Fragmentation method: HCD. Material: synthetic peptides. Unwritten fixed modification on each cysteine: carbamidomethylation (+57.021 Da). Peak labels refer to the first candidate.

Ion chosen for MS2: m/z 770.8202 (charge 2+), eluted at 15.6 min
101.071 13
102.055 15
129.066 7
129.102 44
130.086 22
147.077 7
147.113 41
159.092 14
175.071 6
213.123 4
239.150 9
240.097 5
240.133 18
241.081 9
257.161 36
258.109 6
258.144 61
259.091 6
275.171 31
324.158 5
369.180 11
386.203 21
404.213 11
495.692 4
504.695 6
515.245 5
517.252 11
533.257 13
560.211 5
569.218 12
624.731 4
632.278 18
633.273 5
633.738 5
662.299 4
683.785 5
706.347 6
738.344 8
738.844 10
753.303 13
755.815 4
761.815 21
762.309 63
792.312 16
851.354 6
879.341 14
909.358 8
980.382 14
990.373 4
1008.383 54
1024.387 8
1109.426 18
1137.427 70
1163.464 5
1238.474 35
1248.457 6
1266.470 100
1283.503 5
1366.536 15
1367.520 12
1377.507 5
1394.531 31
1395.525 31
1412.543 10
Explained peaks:
147.113,y1 +K
275.171,y2 +Q
404.213,y3 +E
533.257,y4 +E
662.299,y5 +E
909.358,y7 +CS
1024.387,y8 +D
683.785,y10²⁺ +WR
175.071,b2 +SS
517.252,b4 +WR
632.278,b5 +D
792.312,b6 +C
879.341,b7 +S
1008.383,b8 +E
504.695,b8²⁺
1137.427,b9 +E
569.218,b9²⁺
1266.470,b10 +E
633.738,b10²⁺
1394.531,b11 +Q
129.102,y1-H2O
130.086,y1-NH3
257.161,y2-H2O
258.144,y2-NH3
386.203,y3-H2O
515.245,y4-H2O
1163.464,y9-NH3
990.373,b8-H2O
495.692,b8-H2O²⁺
560.211,b9-H2O²⁺
1248.457,b10-H2O
624.731,b10-H2O²⁺
1377.507,b11-NH3
147.077,a2
980.382,a8
1109.426,a9
1238.474,a10
1366.536,a11
761.815,precursor-H2O²⁺
762.309,precursor-NH3²⁺
240.097,internal EQ-H2O
241.081,internal EE-H2O
258.109,internal EQ
259.091,internal EE
101.071,Imm-Q
102.055,Imm-E
159.092,Imm-W
1395.525,b11 iso1
Assignment: SSWRDCSEEEQK (prob. 99%)
Modifications: only the fixed ones
Calculated mass: 1539.6260 Da
Precursor mass error: -0.1 ppm